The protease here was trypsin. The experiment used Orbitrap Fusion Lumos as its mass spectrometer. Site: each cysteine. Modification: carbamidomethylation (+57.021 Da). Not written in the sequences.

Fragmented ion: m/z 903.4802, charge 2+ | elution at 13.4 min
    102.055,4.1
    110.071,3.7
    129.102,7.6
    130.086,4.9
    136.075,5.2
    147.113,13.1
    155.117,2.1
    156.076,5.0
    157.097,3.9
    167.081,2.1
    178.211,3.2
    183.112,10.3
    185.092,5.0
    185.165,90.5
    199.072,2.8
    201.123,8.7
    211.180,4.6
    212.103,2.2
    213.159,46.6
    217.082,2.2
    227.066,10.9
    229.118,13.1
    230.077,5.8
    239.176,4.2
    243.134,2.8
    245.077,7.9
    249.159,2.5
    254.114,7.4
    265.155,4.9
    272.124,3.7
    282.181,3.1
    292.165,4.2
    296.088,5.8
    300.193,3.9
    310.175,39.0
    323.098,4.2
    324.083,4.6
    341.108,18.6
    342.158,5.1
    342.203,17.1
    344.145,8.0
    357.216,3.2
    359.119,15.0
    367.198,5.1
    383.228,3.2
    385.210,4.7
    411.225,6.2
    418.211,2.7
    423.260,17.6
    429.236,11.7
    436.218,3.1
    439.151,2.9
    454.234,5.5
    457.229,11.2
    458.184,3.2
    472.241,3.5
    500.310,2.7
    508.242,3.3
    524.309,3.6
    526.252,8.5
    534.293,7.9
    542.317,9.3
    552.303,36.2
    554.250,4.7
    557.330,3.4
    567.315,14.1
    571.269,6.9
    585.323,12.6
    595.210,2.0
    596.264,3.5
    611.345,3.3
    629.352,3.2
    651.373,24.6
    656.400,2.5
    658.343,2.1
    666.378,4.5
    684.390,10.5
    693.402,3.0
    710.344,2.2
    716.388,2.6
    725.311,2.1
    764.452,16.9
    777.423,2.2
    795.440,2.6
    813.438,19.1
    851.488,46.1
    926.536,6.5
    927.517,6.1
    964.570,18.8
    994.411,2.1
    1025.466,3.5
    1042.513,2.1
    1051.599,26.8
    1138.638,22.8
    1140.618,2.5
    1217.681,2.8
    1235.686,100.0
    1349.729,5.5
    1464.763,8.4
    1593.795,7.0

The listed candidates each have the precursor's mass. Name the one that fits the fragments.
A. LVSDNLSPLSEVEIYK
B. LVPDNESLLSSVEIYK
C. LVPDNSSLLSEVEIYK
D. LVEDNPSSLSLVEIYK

D
Matching b and y ions: 8 for A, 9 for B, 7 for C and 19 for D.

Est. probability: 99%
Explained peaks: imm(E) = 102.055; y1-H2O = 129.102; y1-NH3 = 130.086; imm(Y) = 136.075; y1 = 147.113; internal PS-CO = 157.097; internal PS-H2O = 167.081; internal SL-H2O = 183.112; internal PS = 185.092; a2 = 185.165; internal SL = 201.123; internal NP = 212.103; b2 = 213.159; internal ED-CO = 217.082; internal ED-H2O = 227.066; internal VE = 229.118; internal DN = 230.077; internal EI = 243.134; internal ED = 245.077; internal PSS-H2O = 254.114; internal PSS = 272.124; internal SLV-H2O = 282.181; y2-H2O = 292.165; internal SLV = 300.193; y2 = 310.175; internal EDN-H2O = 341.108; b3 = 342.203; internal VED = 344.145; internal EDN = 359.119; internal PSSL = 385.210; y3 = 423.260; a4 = 429.236; b4 = 457.229; internal VEDN = 458.184; internal PSSLS = 472.241; y4-H2O = 534.293; y4 = 552.303; b5-NH3 = 554.250; b5 = 571.269; internal PSSLSL = 585.323; y5 = 651.373; y6 = 764.452; y7 = 851.488; y8 = 964.570; b10-NH3 = 1025.466; b10 = 1042.513; y9 = 1051.599; y10 = 1138.638; y11-H2O = 1217.681; y11 = 1235.686; y12 = 1349.729; y13 = 1464.763; y14 = 1593.795